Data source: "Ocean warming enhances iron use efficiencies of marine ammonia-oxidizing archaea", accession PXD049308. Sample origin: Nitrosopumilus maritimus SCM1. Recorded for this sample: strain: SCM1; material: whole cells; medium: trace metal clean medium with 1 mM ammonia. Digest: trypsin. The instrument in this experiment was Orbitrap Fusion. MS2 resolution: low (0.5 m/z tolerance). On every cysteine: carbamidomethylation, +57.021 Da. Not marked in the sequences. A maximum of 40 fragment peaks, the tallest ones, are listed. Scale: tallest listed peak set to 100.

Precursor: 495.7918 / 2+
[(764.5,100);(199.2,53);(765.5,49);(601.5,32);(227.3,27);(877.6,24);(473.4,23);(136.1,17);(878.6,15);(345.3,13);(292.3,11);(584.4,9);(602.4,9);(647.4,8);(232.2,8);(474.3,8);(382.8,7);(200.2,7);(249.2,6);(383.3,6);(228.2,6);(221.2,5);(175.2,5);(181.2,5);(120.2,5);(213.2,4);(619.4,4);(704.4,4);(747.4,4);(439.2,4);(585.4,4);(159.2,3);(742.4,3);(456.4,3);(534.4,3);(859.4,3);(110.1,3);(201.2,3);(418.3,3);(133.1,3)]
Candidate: ILYQQLGR - almost certain
PTMs: none
Elemental formula: C45H75N13O12
Calculated mass: 989.5658 Da
Share of listed intensity explained: 81%
From protein: H(+)-transporting two-sector ATPase (Nmar_1700, A9A2R9)
Residues: 180-187
Taxon: Nitrosopumilus maritimus
Precursor neutral mass: 989.569 Da
Peak labels: 136.1 is imm(Y) | 175.2 is y1 | 199.2 is a2 | 227.3 is b2 | 232.2 is y2 | 345.3 is y3 | 382.8 is y6²⁺ | 456.4 is y4-NH3 | 473.4 is y4 | 474.3 is y4 13C | 584.4 is y5-NH3 | 585.4 is y5-NH3 13C | 601.5 is y5 | 602.4 is y5 13C | 742.4 is b6-NH3 | 747.4 is y6-NH3 | 764.5 is y6 | 765.5 is y6 13C | 877.6 is y7 | 878.6 is y7 13C